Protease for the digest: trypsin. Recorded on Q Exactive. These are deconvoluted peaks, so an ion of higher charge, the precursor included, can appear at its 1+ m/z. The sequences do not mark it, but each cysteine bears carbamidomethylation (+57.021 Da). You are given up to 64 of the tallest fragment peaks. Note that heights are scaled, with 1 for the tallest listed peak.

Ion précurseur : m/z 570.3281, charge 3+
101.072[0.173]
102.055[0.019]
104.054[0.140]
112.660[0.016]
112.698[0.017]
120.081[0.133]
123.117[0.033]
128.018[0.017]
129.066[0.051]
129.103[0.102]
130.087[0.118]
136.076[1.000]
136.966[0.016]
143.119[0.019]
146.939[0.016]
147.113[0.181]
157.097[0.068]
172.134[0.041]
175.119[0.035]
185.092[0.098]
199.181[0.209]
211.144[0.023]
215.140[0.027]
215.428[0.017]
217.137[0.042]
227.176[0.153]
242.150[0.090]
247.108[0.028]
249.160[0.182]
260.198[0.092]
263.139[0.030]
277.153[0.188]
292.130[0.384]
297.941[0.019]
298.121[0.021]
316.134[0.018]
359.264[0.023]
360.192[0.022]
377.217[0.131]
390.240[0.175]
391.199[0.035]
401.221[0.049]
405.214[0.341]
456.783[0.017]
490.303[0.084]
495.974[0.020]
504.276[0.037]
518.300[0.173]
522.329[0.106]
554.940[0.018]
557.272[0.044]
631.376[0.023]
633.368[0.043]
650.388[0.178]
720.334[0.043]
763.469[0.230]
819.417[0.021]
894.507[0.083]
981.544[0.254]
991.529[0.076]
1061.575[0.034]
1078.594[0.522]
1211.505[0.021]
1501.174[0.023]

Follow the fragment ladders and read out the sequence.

The neutral mass of the precursor (m/z 570.3281, 3+) is 1707.962 Da.

y series, read from the C-terminus, starting from water plus a proton (19.018):
y1 147.113: +128.095 = K
y2 260.198: +113.085 = L/I
y3 359.264: +99.066 = V
y4 522.329: +163.065 = Y
y5 650.388: +128.059 = Q
y6 763.469: +113.081 = L/I
y7 894.507: +131.038 = M
y8 981.544: +87.037 = S
y9 1078.594: +97.050 = P
Difference between MH+ and the last y ion: 630.38 = an unread stretch

b ions, from the N-terminus, starting at a proton (1.007):
b? 129.066: +128.059 = perhaps Q, or A + G (order unknown)
b? 292.130: +163.064 = Y
b? 405.214: +113.084 = L/I
b? 518.300: +113.086 = L/I
b? 631.376: +113.076 = L/I

Sequence with mass gaps: (128.059 Da)YLLLPSMLQYVLK. I and L are not distinguished.

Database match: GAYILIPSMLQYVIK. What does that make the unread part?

GA accounts for the 128.059 gap (calc. 128.059).
The whole peptide comes to 1707.963 Da, against 1707.962 measured.

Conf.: 0.99
What each peak is: imm Y = 136.08, y9 = 1078.59, b3 = 292.13, b4 = 405.21, y8 = 981.54, y6 = 763.47, int. IL-28 = 199.18, int. YI = 277.15, int. YI-28 = 249.16, y1 = 147.11, y5 = 650.39, int. YIL = 390.24, a2 = 101.07, b5 = 518.30, int. IL = 227.18, imm M = 104.05, a4 = 377.22, y1-17 = 130.09, y4 = 522.33, y1-18 = 129.10, int. PS = 185.09, y2 = 260.20, int. LQ = 242.15, a5 = 490.30, y7 = 894.51, int. PS-28 = 157.10, b2 = 129.07, int. PSMLQ = 557.27, y5-17 = 633.37, int. PSMLQY = 720.33, int. QYV = 391.20, y9-17 = 1061.58, int. YV = 263.14, b6 = 631.38, y3 = 359.26, int. IP = 211.14, int. PSM-18 = 298.12, int. PSM = 316.13